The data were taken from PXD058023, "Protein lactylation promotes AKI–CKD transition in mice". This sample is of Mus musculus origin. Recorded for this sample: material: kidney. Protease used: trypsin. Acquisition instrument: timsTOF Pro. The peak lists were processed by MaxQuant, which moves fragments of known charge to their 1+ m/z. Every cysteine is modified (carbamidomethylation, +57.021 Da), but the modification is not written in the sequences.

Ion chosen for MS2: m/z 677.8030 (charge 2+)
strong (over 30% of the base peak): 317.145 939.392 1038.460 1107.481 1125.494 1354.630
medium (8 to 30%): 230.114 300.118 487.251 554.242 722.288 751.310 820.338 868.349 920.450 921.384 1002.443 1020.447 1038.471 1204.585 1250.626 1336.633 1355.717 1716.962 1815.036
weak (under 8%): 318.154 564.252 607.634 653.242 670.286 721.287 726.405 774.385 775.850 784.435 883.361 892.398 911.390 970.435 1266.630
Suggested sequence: K(+72.02)STGCDFAVSPN - 40%; alternatively something unlisted - 60%
Measured neutral mass: 1353.591 Da
Peak identities: 230.114 is y2; 300.118 is y3-NH3; 317.145 is y3; 487.251 is y5; 554.242 is b10-H2O 2+; 721.287 is b6; 868.349 is b7; 911.390 is a8; 921.384 is b8-H2O; 939.392 is b8; 1020.447 is b9-H2O; 1038.460 is b9; 1107.481 is b10-H2O; 1125.494 is b10